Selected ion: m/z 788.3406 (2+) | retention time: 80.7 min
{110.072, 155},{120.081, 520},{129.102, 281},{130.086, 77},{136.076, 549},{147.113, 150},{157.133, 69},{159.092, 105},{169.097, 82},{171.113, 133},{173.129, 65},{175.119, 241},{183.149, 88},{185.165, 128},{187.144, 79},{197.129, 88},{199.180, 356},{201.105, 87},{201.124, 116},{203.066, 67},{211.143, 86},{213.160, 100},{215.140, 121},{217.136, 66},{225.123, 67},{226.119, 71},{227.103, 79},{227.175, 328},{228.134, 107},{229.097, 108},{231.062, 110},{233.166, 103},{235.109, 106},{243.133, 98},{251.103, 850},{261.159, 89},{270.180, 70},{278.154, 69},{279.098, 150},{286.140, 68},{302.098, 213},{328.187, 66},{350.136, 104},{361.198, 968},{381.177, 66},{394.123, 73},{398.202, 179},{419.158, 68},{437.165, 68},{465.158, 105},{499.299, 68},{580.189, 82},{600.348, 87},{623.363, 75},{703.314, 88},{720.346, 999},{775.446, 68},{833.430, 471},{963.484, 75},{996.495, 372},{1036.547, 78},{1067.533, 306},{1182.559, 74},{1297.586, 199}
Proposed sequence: DYN(deam)DAYLPFDWR, 99%
Modified residues: deamidation on N3
Calculated monoisotopic mass: 1574.6678 Da
Backbone bonds with an ion: 8 of 11
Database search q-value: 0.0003
Measured neutral mass: 1574.667 Da
Fragment assignments: 120.08 = immonium F, 136.08 = immonium Y, 159.09 = immonium W, 175.12 = y1, 183.15 = int. LP-CO, 203.07 = int. N(deam)D-CO, 211.14 = int. LP, 231.06 = int. N(deam)D, 235.11 = int. AY, 251.10 = a2, 279.10 = b2, 302.10 = int. N(deam)DA, 350.14 = int. DAY, 361.20 = y2, 394.12 = b3, 580.19 = b5, 703.31 = y5-NH3, 720.35 = y5, 833.43 = y6, 996.50 = y7, 1067.53 = y8, 1182.56 = y9, 1297.59 = y10

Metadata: Species of origin: Maribacter sp. MAR_2009_72. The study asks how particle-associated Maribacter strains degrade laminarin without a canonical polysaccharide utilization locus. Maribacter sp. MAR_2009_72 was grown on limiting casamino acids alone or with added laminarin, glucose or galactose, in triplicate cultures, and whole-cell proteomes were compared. Experimental condition: strain: MAR_2009_72 (DSM 29384); material: cells; medium: HaHa_100V with 0.3 g/L casamino acids; treatment: galactose; dose: 2 g/L; time: harvest at OD600 0.25. The protease used was trypsin. Instrument and fragmentation method: Q Exactive HF, HCD.